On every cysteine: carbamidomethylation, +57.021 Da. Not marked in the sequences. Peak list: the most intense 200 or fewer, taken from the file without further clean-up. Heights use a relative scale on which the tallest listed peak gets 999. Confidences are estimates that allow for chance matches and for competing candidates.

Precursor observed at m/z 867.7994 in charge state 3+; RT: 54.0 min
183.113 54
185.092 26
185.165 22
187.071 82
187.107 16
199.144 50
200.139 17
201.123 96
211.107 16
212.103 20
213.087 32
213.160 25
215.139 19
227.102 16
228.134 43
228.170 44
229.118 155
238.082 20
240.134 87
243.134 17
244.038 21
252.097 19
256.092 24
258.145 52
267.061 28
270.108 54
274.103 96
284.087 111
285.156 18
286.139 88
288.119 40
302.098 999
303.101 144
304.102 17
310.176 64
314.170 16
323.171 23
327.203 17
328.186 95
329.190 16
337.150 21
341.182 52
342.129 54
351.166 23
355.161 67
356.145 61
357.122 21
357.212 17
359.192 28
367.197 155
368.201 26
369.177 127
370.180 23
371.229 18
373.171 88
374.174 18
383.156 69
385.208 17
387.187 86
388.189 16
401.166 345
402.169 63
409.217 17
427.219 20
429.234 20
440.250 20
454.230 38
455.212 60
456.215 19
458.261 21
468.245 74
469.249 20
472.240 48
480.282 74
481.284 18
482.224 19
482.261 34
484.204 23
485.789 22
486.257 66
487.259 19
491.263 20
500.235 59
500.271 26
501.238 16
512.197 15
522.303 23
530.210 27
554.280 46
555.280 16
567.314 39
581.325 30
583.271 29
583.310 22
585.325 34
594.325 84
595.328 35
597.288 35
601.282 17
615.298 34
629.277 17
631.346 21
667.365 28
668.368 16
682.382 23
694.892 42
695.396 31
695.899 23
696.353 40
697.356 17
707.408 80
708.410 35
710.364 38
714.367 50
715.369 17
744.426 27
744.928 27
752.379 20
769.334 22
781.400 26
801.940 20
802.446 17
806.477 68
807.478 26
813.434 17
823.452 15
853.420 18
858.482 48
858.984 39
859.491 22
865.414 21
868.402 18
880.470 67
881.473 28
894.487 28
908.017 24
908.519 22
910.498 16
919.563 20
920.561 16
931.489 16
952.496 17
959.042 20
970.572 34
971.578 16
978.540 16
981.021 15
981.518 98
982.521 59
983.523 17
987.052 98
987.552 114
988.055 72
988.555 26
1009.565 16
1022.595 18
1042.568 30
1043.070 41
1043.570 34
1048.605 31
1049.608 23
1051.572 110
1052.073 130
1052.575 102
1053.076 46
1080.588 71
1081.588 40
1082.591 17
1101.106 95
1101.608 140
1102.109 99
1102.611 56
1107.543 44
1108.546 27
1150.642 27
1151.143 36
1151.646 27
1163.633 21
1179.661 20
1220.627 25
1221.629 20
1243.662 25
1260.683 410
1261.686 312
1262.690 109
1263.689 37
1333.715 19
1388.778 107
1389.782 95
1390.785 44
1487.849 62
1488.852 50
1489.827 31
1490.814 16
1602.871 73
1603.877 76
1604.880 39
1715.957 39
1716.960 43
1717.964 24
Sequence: N[+0.9840]GEVVEGTVIDVKPDEIVLNIGYK
Certainty: 0.90
Not ruled out: none
Modifications: deamidation on N1 | Error: +6.9 ppm | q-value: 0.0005 | Protein match: 30S ribosomal protein S1 (rps1, C7GDH9) | Position in protein: 19-42 | Organism: Roseburia intestinalis | Precursor neutral mass: 2600.376 Da
Annotated peaks: int(TV-H2O) at 183.113, int(PD-CO) at 185.092, int(VI-CO) at 185.165, int(GE) at 187.071, int(VV) at 199.144, int(LN-CO) at 200.139, int(TV) at 201.123, int(EV-H2O) at 211.107, int(PD) at 213.087, int(VI) at 213.160, int(EI-CO) at 215.139, int(LN) at 228.134, int(VK) at 228.170, int(EV) at 229.118, int(GTV-H2O) at 240.134, int(EI) at 243.134, int(GTV) at 258.145, int(EGT-H2O) at 270.108, a3 at 274.103, b3-H2O at 284.087, int(NIG) at 285.156, int(GEV) at 286.139, int(EGT) at 288.119, b3 at 302.098, b3 13C at 303.101, b3 13C2 at 304.102, y2 at 310.176, int(VLN) at 327.203, int(EVV) at 328.186, int(EVV) 13C at 329.190, int(KPD) at 341.182, int(PDE) at 342.129, y3 at 367.197, y3 13C at 368.201, int(GTVI) at 371.229, a4 at 373.171, a4 13C at 374.174, b4-H2O at 383.156, int(GEVV) at 385.208, int(VEGT) at 387.187, int(VEGT) 13C at 388.189, b4 at 401.166, b4 13C at 402.169, int(TVID) at 429.234, int(DVKP) at 440.250, int(PDEI) at 455.212, int(PDEI) 13C at 456.215, a5 at 472.240, y4 at 480.282, y4 13C at 481.284, b5-H2O at 482.224, b5 at 500.235, b5 13C at 501.238, int(PDEIV) at 554.280, int(PDEIV) 13C at 555.280, y5 at 594.325, y5 13C at 595.328, a6 at 601.282, b6 at 629.277, int(PDEIVL) at 667.365, int(PDEIVL) 13C at 668.368, y12++ at 694.892, y12++ 13C at 695.396, y12++ 13C2 at 695.899, y6 at 707.408, y6 13C at 708.410, y13++ at 744.426, y13++ 13C at 744.928, b8-H2O at 769.334, y14++ at 801.940, y14++ 13C at 802.446, y7 at 806.477, y7 13C at 807.478, y15++ at 858.482, y15++ 13C at 858.984, y15++ 13C2 at 859.491, y16++ at 908.017, y16++ 13C at 908.519, y8 at 919.563, y8 13C at 920.561, y18-NH3++ at 978.540, y18++ at 987.052, y18++ 13C at 987.552, y18++ 13C2 at 988.055, y18++ 13C3 at 988.555, y19-H2O++ at 1042.568, y19-H2O++ 13C at 1043.070, y19-H2O++ 13C2 at 1043.570, y9 at 1048.605, y9 13C at 1049.608, y19++ at 1051.572, y19++ 13C at 1052.073, y19++ 13C2 at 1052.575, y19++ 13C3 at 1053.076, y20++ at 1101.106, y20++ 13C at 1101.608, y20++ 13C2 at 1102.109, y20++ 13C3 at 1102.611, y21++ at 1150.642, y21++ 13C at 1151.143, y21++ 13C2 at 1151.646, y10 at 1163.633, y23++ at 1243.662, y11 at 1260.683, y11 13C at 1261.686, y11 13C2 at 1262.690, y11 13C3 at 1263.689, y12 at 1388.778, y12 13C at 1389.782, y12 13C2 at 1390.785, y13 at 1487.849, y13 13C at 1488.852, y14 at 1602.871, y14 13C at 1603.877, y14 13C2 at 1604.880, y15 at 1715.957, y15 13C at 1716.960, y15 13C2 at 1717.964

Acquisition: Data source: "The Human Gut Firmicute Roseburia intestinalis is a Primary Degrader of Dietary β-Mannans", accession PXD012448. Taxonomy: Roseburia intestinalis L1-82. The sample: strain: L1-82; genome: PRJNA30005; medium: YCFA with 0.5% glucose; time: mid-exponential phase. The protein sample was treated with trypsin for digestion. Peptides were fragmented with HCD and the spectra were recorded on Q Exactive.